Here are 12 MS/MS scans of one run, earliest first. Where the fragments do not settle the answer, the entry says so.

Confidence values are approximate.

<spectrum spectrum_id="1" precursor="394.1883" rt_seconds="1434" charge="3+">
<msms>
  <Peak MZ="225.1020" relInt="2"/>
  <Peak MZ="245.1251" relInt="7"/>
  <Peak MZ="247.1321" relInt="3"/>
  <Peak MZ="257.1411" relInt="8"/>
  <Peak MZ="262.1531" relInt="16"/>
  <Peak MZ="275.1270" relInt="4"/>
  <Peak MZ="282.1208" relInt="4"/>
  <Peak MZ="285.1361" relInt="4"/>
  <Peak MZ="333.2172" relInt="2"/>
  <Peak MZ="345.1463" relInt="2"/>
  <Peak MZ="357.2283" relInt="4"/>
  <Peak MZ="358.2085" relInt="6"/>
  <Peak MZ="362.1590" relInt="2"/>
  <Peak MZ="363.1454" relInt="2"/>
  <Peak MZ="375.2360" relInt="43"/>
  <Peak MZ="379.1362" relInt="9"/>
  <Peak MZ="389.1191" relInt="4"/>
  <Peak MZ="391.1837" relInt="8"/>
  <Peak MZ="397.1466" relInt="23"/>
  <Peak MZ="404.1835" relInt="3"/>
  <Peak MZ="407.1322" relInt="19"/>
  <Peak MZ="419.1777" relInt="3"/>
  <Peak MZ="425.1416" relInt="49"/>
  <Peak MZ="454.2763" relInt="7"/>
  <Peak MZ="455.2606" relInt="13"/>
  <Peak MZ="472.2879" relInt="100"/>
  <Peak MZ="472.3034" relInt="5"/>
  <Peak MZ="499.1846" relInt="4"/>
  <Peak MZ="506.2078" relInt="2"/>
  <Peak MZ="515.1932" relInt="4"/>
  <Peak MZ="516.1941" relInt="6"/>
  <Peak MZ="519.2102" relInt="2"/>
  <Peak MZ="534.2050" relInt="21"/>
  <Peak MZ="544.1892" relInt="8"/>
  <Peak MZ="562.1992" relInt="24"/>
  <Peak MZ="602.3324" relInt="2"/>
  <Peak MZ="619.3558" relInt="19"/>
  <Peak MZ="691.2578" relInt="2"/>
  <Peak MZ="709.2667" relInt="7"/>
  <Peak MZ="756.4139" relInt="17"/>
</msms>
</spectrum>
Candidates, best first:
1. [Formyl]-DGSHHFPISR (prob. 90%)
Theoretical neutral mass: 1179.5421 Da
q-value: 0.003
Order not fixed by the main ion series: D1-H4, S9-R10
What each peak is:
245.1251  y2-NH3+
247.1321  HH-CO internal
257.1411  HF-CO internal
262.1531  y2+
275.1270  HH internal
282.1208  GSH internal
285.1361  HF internal
357.2283  y3-H2O+
358.2085  y3-NH3+
362.1590  SHH internal
375.2360  y3+
397.1466  a4+
407.1322  b4-H2O+
419.1777  GSHH internal
425.1416  b4+
454.2763  y4-H2O+
455.2606  y4-NH3+
472.2879  y4+
534.2050  a5+
544.1892  b5-H2O+
562.1992  b5+
602.3324  y5-NH3+
619.3558  y5+
691.2578  b6-H2O+
709.2667  b6+
756.4139  y6+

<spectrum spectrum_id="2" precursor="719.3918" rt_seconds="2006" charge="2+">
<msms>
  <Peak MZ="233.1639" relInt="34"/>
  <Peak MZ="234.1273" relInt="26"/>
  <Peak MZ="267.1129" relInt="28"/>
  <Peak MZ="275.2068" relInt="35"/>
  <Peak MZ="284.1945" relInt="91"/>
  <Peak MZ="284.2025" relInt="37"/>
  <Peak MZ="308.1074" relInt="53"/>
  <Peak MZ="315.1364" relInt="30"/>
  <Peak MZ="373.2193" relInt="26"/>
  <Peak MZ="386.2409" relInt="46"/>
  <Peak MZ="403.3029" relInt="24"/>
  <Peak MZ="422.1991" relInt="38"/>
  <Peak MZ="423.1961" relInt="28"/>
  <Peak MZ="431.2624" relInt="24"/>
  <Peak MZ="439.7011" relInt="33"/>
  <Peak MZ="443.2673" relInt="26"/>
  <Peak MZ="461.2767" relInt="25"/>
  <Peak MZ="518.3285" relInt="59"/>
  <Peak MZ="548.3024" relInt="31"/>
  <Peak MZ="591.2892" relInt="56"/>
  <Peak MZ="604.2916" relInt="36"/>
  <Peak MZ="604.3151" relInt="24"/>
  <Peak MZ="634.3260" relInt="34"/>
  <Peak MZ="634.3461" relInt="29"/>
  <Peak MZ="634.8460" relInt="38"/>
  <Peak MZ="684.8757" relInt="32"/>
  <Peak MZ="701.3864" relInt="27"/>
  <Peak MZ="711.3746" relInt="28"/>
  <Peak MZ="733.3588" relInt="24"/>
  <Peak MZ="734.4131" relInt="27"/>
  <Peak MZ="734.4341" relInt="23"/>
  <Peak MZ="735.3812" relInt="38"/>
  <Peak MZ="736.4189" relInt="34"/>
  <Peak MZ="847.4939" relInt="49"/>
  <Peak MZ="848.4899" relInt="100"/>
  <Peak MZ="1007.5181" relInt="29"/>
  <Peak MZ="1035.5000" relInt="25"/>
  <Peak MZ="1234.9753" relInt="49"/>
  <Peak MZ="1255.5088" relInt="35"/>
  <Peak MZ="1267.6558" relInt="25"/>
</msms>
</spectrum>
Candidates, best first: no reliable match

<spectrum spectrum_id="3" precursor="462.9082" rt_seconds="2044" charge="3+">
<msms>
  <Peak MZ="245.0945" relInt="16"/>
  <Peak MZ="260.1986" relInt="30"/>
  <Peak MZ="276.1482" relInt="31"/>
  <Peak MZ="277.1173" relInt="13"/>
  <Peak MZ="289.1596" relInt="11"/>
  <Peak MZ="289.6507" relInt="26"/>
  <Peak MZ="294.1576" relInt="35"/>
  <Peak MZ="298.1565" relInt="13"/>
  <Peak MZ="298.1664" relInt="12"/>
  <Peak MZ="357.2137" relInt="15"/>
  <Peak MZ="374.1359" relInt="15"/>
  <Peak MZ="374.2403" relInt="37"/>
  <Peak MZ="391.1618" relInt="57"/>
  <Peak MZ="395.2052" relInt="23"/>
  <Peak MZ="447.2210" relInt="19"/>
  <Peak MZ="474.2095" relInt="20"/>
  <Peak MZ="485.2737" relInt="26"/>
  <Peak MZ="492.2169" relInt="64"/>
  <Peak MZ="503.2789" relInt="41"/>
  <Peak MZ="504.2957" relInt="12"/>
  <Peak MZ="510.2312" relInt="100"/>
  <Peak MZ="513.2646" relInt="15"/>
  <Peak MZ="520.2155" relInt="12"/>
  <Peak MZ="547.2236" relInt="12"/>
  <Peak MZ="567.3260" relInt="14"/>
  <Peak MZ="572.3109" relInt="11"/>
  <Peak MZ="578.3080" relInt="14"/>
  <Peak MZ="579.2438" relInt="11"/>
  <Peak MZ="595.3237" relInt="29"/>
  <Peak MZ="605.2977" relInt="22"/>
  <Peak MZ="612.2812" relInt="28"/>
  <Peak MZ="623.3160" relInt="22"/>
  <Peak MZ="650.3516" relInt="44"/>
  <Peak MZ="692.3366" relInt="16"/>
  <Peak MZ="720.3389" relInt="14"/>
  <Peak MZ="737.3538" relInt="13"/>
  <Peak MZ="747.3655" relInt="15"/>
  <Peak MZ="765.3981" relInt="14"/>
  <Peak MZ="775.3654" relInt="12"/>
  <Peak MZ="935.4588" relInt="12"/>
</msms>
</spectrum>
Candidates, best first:
1. [Formyl]-HKTDLNFENLK (prob. 70%)
2. HK[Formyl]TDLNFENLK (prob. 15%)
What each peak is (first sequence):
260.1986  y2+
276.1482  b2-H2O+
277.1173  FE internal
294.1576  b2+
357.2137  y3-NH3+
374.2403  y3+
391.1618  NFE internal
395.2052  b3+
485.2737  y4-H2O+
492.2169  b4-H2O+
503.2789  y4+
510.2312  b4+
595.3237  a5+
605.2977  b5-H2O+
612.2812  b10-NH3++
623.3160  b5+
650.3516  y5+
720.3389  b6-NH3+
737.3538  b6+
747.3655  y6-NH3+

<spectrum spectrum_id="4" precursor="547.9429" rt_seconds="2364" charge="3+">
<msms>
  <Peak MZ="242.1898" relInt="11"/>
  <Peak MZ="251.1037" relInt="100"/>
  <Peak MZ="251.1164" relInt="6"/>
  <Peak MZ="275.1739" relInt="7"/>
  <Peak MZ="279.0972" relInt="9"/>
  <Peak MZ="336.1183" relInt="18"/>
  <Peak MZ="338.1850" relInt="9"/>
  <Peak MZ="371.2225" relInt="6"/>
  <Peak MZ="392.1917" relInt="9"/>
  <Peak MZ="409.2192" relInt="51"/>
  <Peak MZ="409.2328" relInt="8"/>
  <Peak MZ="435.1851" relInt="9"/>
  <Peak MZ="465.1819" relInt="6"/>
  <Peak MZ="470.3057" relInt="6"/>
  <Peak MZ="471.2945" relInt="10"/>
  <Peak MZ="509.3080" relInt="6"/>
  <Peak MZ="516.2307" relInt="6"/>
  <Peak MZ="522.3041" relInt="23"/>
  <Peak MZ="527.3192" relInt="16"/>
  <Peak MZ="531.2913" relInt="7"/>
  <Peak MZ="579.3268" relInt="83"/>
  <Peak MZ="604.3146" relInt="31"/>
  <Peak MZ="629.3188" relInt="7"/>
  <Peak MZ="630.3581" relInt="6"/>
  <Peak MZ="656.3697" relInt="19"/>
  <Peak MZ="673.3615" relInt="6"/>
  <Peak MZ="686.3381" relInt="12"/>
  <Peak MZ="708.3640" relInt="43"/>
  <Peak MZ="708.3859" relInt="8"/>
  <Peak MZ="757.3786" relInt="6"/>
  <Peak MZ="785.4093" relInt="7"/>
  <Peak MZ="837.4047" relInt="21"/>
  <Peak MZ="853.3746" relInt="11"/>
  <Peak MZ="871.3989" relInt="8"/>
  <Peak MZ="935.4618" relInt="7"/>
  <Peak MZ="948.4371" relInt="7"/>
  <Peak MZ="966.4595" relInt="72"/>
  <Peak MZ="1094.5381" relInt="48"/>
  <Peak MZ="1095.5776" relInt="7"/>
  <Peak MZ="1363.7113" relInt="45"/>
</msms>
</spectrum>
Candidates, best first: no reliable match

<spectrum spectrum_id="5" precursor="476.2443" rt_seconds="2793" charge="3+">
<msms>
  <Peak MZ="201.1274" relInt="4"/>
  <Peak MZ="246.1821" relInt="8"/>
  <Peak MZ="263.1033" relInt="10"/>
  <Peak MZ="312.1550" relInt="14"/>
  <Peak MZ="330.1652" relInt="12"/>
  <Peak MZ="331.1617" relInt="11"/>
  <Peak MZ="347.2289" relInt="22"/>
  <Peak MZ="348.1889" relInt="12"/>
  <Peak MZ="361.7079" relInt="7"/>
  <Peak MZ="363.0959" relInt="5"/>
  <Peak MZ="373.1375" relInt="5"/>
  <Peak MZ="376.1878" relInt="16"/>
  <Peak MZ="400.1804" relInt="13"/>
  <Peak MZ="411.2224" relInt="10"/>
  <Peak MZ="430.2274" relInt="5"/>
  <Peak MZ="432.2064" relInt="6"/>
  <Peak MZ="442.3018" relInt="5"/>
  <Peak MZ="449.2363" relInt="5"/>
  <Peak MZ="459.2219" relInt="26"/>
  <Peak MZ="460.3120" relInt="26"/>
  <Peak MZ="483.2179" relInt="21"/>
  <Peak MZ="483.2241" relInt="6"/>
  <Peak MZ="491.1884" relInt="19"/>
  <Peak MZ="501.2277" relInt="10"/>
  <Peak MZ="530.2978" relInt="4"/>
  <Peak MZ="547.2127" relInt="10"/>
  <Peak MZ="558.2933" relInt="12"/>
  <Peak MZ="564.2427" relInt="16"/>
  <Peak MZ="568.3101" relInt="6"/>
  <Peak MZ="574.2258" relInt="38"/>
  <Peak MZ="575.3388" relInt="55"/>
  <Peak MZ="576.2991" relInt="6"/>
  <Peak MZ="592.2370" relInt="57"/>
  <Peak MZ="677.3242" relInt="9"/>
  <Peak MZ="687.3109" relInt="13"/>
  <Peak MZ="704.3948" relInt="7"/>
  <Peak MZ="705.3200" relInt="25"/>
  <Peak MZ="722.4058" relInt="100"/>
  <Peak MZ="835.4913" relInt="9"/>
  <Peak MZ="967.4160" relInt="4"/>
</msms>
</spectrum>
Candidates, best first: no peptide assigned

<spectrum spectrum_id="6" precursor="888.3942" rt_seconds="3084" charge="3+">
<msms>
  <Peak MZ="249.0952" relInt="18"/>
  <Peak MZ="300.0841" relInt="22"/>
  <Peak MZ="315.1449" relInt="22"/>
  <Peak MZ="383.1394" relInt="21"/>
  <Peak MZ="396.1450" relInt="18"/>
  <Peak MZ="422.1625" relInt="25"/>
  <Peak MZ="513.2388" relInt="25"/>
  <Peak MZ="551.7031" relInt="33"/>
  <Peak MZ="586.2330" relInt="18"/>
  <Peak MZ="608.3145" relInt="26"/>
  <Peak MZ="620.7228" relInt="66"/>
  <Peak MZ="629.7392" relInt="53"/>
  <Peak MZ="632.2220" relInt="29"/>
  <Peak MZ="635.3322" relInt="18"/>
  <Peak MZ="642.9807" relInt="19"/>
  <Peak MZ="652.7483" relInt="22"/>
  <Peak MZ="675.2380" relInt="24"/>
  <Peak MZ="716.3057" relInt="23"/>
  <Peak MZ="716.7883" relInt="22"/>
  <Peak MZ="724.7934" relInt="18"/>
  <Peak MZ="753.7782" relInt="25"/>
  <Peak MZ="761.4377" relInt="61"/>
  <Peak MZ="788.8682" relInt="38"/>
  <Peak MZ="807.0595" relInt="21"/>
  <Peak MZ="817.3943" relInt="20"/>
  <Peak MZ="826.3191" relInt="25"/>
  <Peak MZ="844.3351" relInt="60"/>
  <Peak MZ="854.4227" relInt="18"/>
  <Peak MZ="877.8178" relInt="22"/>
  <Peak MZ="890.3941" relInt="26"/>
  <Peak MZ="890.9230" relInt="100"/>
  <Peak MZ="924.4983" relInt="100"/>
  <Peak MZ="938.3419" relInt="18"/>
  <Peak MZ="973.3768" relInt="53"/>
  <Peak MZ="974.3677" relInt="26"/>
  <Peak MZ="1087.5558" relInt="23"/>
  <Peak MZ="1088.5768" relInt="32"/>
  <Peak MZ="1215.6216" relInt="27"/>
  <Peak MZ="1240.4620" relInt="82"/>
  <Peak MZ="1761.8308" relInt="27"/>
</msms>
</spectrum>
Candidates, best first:
1. N[Deamidated]SGPTEEQEEC[Carbamidomethyl]SVGAYYSTVDVIK (prob. 65%)
2. NSGPTEEQ[Deamidated]EEC[Carbamidomethyl]SVGAYYSTVDVIK (prob. 20%)
3. other (prob. 15%)
What each peak is (first sequence):
608.3145  y11++
761.4377  y7+
826.3191  b8-H2O+
844.3351  b8+
924.4983  y8+
973.3768  b9+
1087.5558  y9+
1215.6216  y11+

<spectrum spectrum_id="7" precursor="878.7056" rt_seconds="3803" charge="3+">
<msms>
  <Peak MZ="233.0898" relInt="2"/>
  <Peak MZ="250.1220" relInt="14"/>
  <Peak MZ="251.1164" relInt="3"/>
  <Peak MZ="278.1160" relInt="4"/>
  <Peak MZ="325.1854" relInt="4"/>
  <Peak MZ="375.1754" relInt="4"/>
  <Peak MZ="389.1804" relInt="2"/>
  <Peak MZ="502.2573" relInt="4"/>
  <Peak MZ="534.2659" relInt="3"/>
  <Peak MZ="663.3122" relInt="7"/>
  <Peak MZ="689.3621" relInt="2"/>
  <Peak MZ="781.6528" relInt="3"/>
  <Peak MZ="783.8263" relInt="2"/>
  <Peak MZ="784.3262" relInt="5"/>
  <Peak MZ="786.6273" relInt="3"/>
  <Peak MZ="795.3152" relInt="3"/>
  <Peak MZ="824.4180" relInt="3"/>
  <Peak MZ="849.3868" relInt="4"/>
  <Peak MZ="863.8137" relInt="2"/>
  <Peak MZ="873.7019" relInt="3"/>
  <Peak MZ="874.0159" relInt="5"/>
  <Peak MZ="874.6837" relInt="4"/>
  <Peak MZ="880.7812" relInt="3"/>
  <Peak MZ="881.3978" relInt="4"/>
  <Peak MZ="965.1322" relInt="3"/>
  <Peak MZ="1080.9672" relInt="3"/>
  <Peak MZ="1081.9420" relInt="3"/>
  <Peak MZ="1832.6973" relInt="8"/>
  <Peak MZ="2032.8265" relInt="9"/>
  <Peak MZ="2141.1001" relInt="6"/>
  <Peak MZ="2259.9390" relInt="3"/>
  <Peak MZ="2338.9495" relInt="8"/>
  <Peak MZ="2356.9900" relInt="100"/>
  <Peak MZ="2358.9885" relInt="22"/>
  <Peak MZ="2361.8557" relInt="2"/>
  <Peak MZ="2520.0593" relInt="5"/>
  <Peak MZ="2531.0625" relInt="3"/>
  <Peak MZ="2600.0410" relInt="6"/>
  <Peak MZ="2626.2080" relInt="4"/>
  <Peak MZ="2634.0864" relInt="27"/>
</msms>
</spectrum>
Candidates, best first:
1. NYPVQSIEDPFDQDDWENWSK with a sodium ion in place of a proton (+21.982 Da); the site is not settled (prob. 40%)
2. other (prob. 60%)
What each peak is:
278.1160  b2+
325.1854  PVQ internal
534.2659  y4+
663.3122  y5+
849.3868  y6+
1832.6973  y14+
2032.8265  y16+
2259.9390  y18+
2356.9900  y19+
2520.0593  y20+
2634.0864  prec+

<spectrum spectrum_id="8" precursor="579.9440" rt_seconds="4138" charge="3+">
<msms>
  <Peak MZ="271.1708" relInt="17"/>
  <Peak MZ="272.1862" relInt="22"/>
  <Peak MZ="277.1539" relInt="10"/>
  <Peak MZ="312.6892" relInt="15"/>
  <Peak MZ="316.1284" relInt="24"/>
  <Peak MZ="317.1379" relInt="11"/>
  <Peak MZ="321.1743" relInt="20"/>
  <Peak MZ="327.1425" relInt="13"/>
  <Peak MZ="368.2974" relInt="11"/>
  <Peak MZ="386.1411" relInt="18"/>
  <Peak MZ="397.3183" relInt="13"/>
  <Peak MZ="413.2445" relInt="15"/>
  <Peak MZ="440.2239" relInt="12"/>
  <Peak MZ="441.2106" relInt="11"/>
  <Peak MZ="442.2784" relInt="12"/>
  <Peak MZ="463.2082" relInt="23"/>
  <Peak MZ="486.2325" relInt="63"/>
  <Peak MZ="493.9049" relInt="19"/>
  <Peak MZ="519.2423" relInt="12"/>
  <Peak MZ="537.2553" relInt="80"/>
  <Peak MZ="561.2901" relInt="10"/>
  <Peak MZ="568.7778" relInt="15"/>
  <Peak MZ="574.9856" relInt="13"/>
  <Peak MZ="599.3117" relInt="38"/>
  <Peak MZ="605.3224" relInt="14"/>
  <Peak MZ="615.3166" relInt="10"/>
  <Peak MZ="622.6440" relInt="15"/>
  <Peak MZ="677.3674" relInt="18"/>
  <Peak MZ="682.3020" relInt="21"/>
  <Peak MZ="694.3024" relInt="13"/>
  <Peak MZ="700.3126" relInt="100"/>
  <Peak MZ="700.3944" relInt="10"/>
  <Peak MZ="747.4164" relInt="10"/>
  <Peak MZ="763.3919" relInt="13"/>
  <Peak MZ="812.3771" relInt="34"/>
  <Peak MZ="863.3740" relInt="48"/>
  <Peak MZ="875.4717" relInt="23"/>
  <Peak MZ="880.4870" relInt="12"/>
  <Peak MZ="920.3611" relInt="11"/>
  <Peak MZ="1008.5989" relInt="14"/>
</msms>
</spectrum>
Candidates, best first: none found

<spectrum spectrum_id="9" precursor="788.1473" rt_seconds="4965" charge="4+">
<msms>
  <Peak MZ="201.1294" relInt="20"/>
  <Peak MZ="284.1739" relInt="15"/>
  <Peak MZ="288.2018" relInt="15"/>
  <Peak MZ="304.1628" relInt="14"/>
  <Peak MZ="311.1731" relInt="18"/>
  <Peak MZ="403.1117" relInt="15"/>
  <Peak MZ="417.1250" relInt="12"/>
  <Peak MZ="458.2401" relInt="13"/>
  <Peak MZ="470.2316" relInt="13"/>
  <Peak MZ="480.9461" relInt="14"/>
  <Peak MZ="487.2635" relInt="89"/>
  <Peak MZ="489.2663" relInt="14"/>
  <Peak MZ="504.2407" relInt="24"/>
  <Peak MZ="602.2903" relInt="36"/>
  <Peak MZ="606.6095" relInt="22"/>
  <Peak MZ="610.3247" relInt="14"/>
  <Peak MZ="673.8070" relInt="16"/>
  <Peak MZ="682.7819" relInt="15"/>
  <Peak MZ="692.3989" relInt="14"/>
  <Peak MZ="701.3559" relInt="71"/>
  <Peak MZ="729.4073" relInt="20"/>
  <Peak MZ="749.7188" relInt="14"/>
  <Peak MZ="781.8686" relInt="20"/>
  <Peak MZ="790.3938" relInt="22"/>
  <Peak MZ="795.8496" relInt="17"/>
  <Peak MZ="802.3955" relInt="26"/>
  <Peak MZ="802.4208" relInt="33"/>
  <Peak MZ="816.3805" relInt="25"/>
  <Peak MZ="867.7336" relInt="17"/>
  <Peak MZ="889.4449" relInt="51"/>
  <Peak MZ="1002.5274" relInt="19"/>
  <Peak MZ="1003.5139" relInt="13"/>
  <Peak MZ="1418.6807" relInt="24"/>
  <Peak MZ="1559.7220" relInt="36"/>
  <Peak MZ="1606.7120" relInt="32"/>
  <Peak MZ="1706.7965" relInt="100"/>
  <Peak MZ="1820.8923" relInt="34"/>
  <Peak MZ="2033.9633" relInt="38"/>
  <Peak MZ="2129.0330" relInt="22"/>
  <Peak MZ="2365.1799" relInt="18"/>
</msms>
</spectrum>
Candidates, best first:
1. VTVFQQNQHYAENFIQSIISTVDP[Oxidation]AQR (prob. 35%)
2. other (prob. 65%)
What each peak is:
470.2316  y4-NH3+
487.2635  y4+
602.2903  y5+
701.3559  y6+
802.3955  y7+
889.4449  y8+
1002.5274  y9+
1559.7220  b13+
1706.7965  b14+

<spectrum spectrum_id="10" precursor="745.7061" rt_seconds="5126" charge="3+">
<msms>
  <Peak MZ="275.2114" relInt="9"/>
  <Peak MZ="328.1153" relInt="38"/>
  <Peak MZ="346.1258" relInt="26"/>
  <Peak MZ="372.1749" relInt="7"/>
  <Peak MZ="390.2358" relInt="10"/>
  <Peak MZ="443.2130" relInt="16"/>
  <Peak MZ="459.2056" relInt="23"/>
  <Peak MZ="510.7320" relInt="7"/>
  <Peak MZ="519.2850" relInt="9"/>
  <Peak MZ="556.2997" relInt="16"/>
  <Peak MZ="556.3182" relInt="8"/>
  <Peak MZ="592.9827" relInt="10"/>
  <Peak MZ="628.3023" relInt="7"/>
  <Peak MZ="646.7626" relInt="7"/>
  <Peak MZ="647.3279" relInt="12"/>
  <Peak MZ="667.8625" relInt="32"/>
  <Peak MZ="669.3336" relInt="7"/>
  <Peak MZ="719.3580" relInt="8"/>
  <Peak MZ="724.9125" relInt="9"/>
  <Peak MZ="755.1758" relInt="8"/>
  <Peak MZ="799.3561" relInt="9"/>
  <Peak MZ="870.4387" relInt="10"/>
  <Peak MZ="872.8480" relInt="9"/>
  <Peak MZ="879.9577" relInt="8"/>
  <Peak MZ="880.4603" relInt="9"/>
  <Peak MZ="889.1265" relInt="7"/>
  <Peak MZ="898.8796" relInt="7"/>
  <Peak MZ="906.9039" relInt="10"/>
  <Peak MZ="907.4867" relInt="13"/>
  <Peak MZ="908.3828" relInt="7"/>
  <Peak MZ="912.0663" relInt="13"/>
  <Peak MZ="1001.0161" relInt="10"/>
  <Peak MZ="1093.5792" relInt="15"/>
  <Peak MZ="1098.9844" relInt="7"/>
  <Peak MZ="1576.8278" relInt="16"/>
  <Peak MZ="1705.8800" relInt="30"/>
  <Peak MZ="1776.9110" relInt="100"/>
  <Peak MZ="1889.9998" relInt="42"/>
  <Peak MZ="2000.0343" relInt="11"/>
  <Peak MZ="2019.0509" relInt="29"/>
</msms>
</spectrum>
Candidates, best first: unknown

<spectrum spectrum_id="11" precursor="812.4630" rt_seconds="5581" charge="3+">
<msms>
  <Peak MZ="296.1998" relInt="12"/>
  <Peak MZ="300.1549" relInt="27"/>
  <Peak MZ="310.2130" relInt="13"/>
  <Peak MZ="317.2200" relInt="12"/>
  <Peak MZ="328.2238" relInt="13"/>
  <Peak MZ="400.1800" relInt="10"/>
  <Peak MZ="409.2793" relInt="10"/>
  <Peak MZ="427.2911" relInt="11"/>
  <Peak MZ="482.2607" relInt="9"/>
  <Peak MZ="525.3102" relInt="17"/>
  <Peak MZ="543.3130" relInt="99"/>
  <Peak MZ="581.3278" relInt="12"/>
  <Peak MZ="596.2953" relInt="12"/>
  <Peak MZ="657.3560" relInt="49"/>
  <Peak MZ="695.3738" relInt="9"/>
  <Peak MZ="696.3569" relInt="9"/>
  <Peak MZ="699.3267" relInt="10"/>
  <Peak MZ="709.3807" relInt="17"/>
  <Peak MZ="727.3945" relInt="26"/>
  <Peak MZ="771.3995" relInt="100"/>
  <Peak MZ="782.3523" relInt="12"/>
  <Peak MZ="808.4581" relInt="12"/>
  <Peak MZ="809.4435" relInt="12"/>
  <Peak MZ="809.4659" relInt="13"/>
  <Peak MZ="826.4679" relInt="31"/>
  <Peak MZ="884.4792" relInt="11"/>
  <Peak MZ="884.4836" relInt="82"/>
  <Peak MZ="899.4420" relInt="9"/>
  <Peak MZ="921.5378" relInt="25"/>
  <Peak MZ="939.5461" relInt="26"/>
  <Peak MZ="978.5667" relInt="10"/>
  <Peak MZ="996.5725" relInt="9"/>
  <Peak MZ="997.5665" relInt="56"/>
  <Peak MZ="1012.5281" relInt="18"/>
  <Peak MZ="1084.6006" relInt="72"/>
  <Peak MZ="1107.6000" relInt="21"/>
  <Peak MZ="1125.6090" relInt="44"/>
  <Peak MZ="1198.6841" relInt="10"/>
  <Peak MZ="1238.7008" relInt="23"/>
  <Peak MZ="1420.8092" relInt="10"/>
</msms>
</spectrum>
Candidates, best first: not identified

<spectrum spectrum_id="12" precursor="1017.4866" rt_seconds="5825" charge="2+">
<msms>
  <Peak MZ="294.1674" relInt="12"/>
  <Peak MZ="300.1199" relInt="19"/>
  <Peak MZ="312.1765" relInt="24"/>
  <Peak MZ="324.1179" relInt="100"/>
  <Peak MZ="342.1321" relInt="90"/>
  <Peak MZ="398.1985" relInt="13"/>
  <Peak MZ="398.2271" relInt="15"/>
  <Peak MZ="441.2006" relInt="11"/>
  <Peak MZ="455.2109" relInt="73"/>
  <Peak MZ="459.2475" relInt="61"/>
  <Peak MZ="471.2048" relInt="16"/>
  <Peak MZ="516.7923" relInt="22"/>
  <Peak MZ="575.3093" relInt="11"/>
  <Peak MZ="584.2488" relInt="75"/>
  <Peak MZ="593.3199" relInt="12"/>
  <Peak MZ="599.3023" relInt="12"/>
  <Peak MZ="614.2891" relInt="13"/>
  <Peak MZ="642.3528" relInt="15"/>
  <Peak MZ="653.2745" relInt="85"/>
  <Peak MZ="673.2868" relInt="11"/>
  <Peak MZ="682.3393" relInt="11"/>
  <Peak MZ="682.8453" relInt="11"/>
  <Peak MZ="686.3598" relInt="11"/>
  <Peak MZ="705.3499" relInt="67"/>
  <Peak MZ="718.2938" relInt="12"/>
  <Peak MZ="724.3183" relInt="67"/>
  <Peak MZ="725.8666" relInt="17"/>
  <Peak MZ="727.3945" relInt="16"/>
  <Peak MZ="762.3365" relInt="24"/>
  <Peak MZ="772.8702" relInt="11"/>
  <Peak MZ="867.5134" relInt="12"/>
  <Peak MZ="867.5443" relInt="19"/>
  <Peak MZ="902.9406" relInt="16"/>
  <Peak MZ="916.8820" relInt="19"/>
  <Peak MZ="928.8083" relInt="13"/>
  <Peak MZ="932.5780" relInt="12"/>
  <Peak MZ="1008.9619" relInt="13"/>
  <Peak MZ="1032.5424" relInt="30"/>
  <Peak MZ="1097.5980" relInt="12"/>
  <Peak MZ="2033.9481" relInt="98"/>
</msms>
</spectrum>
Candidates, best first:
1. [Formyl]-PSELETAMESLIM[Oxidation]VFHR (prob. 30%)
2. [Formyl]-PSELETAM[Oxidation]ESLIMVFHR (prob. 10%)
3. other (prob. 60%)
What each peak is (first sequence):
294.1674  y2-H2O+
312.1765  y2+
324.1179  b3-H2O+
342.1321  b3+
455.2109  b4+
459.2475  y3+
584.2488  b5+
705.3499  y5+
725.8666  y12++
902.9406  y15-NH3++
1008.9619  prec-NH3++

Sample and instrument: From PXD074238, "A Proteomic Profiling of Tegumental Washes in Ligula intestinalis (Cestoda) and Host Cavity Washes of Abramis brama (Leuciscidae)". Sample details: extract: PBS wash with protease inhibitors. The protein sample was treated with trypsin for digestion. The peptides were measured on timsTOF Pro.